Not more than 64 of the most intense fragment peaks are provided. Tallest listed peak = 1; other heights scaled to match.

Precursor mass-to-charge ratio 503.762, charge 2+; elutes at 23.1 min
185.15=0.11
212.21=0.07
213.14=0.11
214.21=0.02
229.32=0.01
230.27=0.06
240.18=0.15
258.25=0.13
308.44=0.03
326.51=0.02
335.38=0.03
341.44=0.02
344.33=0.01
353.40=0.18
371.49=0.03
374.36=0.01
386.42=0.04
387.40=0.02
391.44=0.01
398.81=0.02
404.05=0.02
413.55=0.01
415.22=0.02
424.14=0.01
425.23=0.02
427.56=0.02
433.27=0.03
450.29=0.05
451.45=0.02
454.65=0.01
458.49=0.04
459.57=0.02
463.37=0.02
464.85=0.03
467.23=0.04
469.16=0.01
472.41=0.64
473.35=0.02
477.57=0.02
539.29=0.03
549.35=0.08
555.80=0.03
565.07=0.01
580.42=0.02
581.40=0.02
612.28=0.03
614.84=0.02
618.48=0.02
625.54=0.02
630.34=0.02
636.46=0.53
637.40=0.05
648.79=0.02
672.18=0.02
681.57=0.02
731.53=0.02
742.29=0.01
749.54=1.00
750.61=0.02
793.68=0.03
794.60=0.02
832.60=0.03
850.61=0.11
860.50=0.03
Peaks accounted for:
- y3 +TSK, 335.38
- y4 +D, 450.29
- y5 +V, 549.35
- y6 +S, 636.46
- y7 +I, 749.54
- y8 +T, 850.61
- b2 +(+57.02)-VT, 258.25
- b3 +I, 371.49
- b4 +S, 458.49
- b8, 860.50
- y4-NH3, 433.27
- b2-H2O, 240.18
- b3-H2O, 353.40
- a2, 230.27
- y4 iso1, 451.45
- b4 iso1, 459.57
- y6 iso1, 637.40
- y7 iso1, 750.61
Likeliest peptide: (+57.02)-VTISVDTSK 80%
Observed mass: 1005.509 Da

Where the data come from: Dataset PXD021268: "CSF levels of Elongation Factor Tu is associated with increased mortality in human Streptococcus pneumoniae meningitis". This sample is of Homo sapiens origin. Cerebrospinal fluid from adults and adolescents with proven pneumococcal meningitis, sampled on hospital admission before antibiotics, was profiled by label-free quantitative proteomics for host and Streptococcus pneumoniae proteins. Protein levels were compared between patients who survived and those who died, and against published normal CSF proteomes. Sample details: material: cerebrospinal fluid; clinical group: pneumococcal meningitis; time: hospital admission, before antibiotics. The proteins had been digested by trypsin. Instrument and fragmentation method: LTQ Orbitrap, CID. Fragment masses are of low resolution, good to about 0.5 m/z.